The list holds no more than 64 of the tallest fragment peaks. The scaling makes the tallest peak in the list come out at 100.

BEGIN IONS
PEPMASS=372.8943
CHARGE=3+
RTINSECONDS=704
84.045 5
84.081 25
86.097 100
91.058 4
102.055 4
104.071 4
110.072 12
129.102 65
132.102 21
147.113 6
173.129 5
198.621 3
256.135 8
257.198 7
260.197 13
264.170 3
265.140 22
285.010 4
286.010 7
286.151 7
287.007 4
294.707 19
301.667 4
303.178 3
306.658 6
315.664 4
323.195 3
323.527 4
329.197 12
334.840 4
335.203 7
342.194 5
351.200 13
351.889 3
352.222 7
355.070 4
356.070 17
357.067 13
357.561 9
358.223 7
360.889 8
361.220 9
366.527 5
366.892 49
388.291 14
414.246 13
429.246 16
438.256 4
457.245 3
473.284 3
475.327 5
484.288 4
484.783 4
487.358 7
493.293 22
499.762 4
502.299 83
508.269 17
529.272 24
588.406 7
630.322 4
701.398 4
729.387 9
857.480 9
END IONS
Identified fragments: 84.045 (imm(E-18)); 84.081 (imm(K-17)); 86.097 (imm(L/I)); 102.055 (imm(E)); 132.102 (y1); 198.621 (b3-18^2); 256.135 (b4-18^2); 257.198 (KK internal); 260.197 (y2); 265.140 (b4^2); 286.151 (b2); 294.707 (y5^2); 306.658 (b5-18^2); 315.664 (b5^2); 352.222 (y6^2); 366.892 (prec-18^3); 388.291 (y3); 414.246 (b3); 429.246 (b7^2); 484.288 (b8-18^2); 484.783 (b8-17^2); 487.358 (y4); 493.293 (b8^2); 529.272 (b4); 588.406 (y5); 630.322 (b5); 701.398 (a6); 729.387 (b6); 857.480 (b7)
Candidate: REKDTVKKL - fairly high, 90%
Modifications: none
Monoisotopic mass: 1115.6663 Da
Share of listed intensity explained: 55%
Cleavages seen: 7 of 8
From protein: Ribosome-binding protein 1 (RRBP1, Q9P2E9)
Position in protein: 1383-1391
Protein's organism: Homo sapiens
Precursor neutral mass: 1115.661 Da

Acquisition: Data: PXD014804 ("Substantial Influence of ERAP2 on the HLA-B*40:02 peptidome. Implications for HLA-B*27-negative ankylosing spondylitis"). The analysed material came from Homo sapiens. Measurement was carried out with no protease digestion. Mass spectrometer Q Exactive, fragmentation HCD.